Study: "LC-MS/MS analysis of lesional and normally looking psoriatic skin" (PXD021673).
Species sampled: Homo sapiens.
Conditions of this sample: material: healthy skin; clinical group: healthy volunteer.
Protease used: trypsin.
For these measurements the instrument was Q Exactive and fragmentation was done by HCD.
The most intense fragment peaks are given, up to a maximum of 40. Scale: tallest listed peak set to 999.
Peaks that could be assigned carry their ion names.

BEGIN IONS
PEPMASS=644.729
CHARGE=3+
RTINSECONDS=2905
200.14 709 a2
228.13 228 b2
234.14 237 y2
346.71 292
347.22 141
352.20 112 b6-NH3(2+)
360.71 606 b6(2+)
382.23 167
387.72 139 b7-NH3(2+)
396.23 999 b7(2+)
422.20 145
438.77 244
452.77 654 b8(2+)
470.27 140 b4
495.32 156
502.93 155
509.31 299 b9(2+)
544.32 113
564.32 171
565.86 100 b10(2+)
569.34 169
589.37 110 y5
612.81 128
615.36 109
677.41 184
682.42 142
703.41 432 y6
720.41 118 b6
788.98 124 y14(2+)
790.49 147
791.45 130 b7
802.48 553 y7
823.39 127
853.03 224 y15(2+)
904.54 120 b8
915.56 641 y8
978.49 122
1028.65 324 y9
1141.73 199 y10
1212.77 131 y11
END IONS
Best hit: NLKNLHALILVNNKISK, secure
Modifications: none
Molecular formula: C87H154N26O23
Calculated mass: 1931.1680 Da
Explained intensity: 73%
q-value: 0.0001
Source protein: Decorin (DCN, P07585)
Location: 103-119
Observed mass: 1931.165 Da
Residues the ladder does not order: N1-L2, L5-H6, N13-I15, S16-K17